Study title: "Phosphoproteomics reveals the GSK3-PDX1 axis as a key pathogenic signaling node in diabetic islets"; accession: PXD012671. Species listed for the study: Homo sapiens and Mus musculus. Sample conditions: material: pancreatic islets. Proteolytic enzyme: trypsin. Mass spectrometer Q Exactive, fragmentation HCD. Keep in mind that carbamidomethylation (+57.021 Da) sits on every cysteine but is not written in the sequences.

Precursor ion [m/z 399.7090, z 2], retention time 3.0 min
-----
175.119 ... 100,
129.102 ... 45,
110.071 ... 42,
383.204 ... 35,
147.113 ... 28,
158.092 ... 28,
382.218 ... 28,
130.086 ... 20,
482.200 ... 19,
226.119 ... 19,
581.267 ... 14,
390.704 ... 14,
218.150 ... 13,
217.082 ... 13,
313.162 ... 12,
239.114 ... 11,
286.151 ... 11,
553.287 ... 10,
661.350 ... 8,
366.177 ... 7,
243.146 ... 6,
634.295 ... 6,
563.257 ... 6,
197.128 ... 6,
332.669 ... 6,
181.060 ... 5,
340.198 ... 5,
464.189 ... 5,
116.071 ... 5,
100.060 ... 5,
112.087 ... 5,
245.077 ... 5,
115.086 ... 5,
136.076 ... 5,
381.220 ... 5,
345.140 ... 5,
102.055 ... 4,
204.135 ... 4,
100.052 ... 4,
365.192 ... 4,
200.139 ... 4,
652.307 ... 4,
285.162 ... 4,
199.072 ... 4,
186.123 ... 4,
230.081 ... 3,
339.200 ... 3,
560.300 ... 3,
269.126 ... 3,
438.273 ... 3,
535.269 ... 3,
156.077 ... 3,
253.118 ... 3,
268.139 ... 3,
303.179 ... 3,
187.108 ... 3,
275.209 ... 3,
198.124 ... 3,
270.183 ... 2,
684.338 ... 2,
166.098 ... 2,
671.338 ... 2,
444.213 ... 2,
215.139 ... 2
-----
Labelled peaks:
* 147.113 = y1+
* 218.150 = y2+
* 560.300 = y5+
* 661.350 = y6+
* 239.114 = b2+
* 482.200 = b4+
* 581.267 = b5+
* 652.307 = b6+
* 129.102 = y1-H2O+
* 130.086 = y1-NH3+
* 200.139 = y2-H2O+
* 464.189 = b4-H2O+
* 563.257 = b5-H2O+
* 634.295 = b6-H2O+
* 390.704 = p-H2O++
* 345.140 = int TEN
* 102.055 = immonium E
* 110.071 = immonium H
Peptide call: HTENVAK
ID confidence: near certain
Modifications: none; Calculated mass: 797.4032 Da; Mass error: +0.4 ppm; Intensity explained: 39%; Backbone bonds with an ion: 5 of 6; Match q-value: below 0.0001